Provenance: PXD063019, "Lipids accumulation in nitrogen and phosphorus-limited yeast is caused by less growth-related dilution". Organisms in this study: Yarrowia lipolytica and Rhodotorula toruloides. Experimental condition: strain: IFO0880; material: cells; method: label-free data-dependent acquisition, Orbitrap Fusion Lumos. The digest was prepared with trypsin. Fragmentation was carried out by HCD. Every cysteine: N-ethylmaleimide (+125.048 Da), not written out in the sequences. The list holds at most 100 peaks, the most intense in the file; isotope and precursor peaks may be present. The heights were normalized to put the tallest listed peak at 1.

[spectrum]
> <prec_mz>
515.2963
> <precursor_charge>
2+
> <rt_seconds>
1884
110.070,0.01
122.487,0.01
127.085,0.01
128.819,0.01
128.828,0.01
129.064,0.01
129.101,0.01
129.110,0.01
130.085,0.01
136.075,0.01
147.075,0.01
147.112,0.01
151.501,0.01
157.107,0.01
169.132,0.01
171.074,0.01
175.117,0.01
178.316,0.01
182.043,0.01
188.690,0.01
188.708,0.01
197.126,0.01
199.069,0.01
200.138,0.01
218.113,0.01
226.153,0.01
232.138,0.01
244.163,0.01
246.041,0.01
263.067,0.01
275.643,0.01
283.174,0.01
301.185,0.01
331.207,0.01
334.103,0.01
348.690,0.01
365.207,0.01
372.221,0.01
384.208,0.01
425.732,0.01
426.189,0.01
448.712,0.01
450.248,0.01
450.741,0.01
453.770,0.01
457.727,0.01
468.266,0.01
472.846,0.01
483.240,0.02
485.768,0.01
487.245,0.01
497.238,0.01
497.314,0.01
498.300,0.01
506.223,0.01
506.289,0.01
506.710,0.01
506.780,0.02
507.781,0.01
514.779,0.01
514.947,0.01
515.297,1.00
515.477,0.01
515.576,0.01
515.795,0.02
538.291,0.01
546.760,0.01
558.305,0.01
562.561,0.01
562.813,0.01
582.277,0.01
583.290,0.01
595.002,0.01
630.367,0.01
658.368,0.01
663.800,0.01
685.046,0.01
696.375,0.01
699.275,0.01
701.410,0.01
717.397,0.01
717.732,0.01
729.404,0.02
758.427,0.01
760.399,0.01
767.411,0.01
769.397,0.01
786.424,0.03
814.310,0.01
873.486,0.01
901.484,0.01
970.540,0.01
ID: RLMGSLAGPK
Reliability: very high
Modified residues: none | Formula: C44H80N14O12S | Monoisotopic mass: 1028.5801 Da | Explained intensity: 83% | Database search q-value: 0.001 | Neutral mass: 1028.578 Da
Assigned peaks:
515.297  precursor++
786.424  b8
515.795  precursor++ iso1
506.780  precursor-NH3++
729.404  b7
244.163  y2
301.185  y3
658.368  b6
372.221  y4
506.289  precursor-H2O++
701.410  a7
226.153  y2-H2O
384.208  b3-NH3
630.367  a6
129.101  y1-H2O
758.427  a8
873.486  y9
147.112  y1
760.399  y8
769.397  b8-NH3
365.207  b7++
130.085  y1-NH3
283.174  y3-H2O